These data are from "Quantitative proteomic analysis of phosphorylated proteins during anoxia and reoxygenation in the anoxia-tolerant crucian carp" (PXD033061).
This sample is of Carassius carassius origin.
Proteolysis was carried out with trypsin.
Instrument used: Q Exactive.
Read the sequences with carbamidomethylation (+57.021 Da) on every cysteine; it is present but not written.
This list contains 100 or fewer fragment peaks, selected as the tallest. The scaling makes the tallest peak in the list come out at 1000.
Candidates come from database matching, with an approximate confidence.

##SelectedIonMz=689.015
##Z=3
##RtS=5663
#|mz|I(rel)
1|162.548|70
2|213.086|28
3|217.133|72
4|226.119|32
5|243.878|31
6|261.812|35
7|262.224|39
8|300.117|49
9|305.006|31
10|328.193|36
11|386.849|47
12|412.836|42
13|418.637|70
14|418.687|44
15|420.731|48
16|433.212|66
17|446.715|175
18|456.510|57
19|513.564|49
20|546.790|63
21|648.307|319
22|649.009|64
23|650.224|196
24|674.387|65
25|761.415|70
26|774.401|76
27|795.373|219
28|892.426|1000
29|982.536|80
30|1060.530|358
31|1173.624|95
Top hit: VKEFGISPSDIPFSQGGGSR (90%)
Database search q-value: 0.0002
Precursor neutral mass: 2064.023 Da
Stretches of unproven order: V1-I6, P8-D10, S14-Q15, G16-R20
Assignments: internal-PSD (300.117); b_8-H2O++ (420.731); y_5 (433.212); y_9++ (446.715); y_7 (648.307); b_6 (674.387); b_7 (761.415); y_8 (795.373); y_9 (892.426); b_10 (1060.530); b_11 (1173.624)